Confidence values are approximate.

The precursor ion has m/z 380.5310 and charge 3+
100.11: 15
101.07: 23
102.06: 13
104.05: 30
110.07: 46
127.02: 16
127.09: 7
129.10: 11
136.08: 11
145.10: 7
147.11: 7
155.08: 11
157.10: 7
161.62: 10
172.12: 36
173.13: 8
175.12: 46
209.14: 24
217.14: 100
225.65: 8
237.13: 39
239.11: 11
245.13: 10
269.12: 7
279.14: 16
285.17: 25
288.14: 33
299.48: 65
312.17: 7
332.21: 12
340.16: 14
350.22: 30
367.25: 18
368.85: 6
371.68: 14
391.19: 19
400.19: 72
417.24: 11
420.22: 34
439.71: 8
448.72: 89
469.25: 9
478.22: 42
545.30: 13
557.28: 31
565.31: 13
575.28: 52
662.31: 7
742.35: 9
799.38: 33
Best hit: HVIQSPSTDR
P(correct): 99%
Modifications: none | Elemental formula: C47H78N16O17 | Calculated mass: 1138.5731 Da | Precursor error: -1.7 ppm | Precursor neutral mass: 1138.571 Da
Annotation:
imm(Q): 101.07
imm(H): 110.07
y1: 175.12
a2: 209.14
b2: 237.13
y5^2+: 288.14
b3-H2O: 332.21
b3: 350.22
y3: 391.19
y4: 478.22
b5: 565.31
y5: 575.28
y6: 662.31

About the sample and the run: This one is from Mus musculus. Conditions of this sample: material: brain. The protease used was trypsin. The instrument was Q Exactive.